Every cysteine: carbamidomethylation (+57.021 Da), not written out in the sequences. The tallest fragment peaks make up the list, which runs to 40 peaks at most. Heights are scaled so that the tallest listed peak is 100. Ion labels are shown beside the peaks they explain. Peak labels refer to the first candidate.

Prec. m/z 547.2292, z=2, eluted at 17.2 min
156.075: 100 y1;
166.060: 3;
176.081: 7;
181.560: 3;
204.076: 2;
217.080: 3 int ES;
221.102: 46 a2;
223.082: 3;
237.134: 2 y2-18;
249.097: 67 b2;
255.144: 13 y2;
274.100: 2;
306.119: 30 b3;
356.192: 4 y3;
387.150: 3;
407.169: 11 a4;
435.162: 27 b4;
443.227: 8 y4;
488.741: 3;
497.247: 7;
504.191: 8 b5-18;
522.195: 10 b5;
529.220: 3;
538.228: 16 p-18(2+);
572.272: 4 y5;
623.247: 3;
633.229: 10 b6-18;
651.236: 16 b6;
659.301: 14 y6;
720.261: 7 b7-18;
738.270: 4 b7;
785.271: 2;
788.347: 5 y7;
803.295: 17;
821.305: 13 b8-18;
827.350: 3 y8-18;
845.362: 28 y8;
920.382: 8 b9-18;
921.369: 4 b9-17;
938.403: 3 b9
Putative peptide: (-17.03)-QHGESESTVH 99%
Modified residues: cyclisation to pyroglutamate on the N-terminus; Molecular formula: C44H64N14O19; Monoisotopic mass: 1092.4472 Da; Explained intensity: 89%; Bonds covered: 8 of 9; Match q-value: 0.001

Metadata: The biological material was derived from Homo sapiens. Endogenous (native) tear fluid peptides were profiled to characterise circulating O-glycopeptides and how O-glycan proximity affects proteolytic cleavage. Tear fluid from two individual donors and one pooled sample was analysed label-free without enzymatic digestion. Sample details: material: tear fluid; extract: endogenous peptides (10 kDa filtrate). Proteolytic digestion was not part of the sample preparation. The peptide ions were fragmented by HCD; the mass spectrometer was Orbitrap Eclipse.